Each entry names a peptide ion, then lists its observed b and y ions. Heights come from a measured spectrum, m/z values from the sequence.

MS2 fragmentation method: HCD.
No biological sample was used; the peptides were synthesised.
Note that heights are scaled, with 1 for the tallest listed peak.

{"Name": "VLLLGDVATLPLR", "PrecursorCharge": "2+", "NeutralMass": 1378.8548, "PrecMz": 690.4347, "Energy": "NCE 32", "masses": [175.119, 213.160, 326.244, 385.256, 439.328, 498.340, 527.816, 599.388, 611.376, 670.425, 769.493, 884.520, 941.541, 1054.625, 1167.710], "heights": [0.04, 0.83, 0.43, 0.18, 0.03, 0.07, 0.01, 0.16, 0.03, 0.35, 0.26, 0.17, 1.00, 0.53, 0.27], "label": ["y1", "b2", "b3", "y3", "b4", "y4", "y10^2", "y5", "b6", "y6", "y7", "y8", "y9", "y10", "y11"]}

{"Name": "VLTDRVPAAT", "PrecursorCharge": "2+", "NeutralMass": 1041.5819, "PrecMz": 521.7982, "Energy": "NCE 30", "masses": [120.066, 191.103, 213.160, 359.193, 585.336, 684.404, 729.389, 830.437, 852.494, 923.531, 943.521], "heights": [0.62, 0.12, 0.44, 0.19, 0.12, 0.25, 0.12, 1.00, 0.25, 0.25, 0.12], "label": ["y1", "y2", "b2", "y4", "b5", "b6", "y7", "y8", "b8", "b9", "y9"]}

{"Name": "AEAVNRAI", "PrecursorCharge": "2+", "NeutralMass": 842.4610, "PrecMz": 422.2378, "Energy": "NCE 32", "masses": [132.102, 201.087, 272.124, 286.679, 359.240, 473.283, 572.352, 641.337, 643.389, 712.374, 772.431], "heights": [0.03, 0.42, 0.10, 0.02, 0.05, 0.39, 0.32, 0.03, 1.00, 0.02, 0.06], "label": ["y1", "b2", "b3", "y5^2", "y3", "y4", "y5", "b6", "y6", "b7", "y7"]}

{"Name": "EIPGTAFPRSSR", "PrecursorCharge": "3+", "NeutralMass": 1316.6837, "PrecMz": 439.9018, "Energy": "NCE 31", "masses": [175.119, 243.134, 301.672, 349.183, 375.206, 410.725, 461.249, 489.759, 538.286, 602.337], "heights": [0.03, 0.03, 0.01, 0.02, 0.02, 0.05, 0.14, 0.57, 1.00, 0.02], "label": ["y1", "b2", "y5^2", "y3", "y6^2", "y7^2", "y8^2", "y9^2", "y10^2", "y5"]}

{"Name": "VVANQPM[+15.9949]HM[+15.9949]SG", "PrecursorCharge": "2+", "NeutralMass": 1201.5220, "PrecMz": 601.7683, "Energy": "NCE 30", "masses": [199.144, 270.181, 310.107, 384.224, 410.160, 447.166, 467.181, 502.700, 512.283, 552.234, 594.201, 691.254, 819.312, 933.355, 1004.392, 1040.465, 1103.461], "heights": [0.82, 0.20, 0.04, 0.10, 0.03, 0.22, 0.05, 0.15, 0.16, 0.05, 0.05, 1.00, 0.06, 0.20, 0.61, 0.03, 0.04], "label": ["b2", "b3", "y3", "b4", "y7^2", "y4", "y8^2", "y9^2", "b5", "y10^2", "y5", "y6", "y7", "y8", "y9", "b9", "y10"]}